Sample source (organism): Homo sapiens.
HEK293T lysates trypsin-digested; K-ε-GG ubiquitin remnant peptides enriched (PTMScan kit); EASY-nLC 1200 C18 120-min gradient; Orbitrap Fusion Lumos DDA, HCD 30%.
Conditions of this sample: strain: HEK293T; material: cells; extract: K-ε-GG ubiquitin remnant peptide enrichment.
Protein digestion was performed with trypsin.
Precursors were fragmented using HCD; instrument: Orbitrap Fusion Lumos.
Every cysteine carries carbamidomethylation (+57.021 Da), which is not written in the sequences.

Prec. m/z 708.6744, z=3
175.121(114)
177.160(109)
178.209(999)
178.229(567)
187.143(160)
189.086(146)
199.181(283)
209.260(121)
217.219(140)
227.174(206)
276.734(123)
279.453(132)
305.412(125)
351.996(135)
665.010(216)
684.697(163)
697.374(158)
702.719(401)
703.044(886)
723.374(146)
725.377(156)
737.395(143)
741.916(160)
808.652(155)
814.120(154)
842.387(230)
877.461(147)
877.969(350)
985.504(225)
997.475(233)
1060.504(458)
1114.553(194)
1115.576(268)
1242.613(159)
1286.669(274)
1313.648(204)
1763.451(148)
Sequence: TSLTTCFAQETFGK[GG]QYK (confidence 70%) or TSLTTCFAQETFGKQYK[GG] (confidence 20%)
Too few site-determining ions to place the modification firmly.
Source protein: Ras-related protein Rab-28 (RAB28, P51157)
Measured neutral mass: 2123.001 Da
Peak annotations, taking the likeliest candidate: {"b2": 189.086, "y5": 737.395, "y7": 985.504, "y8": 1114.553, "y9": 1242.613, "y10": 1313.648}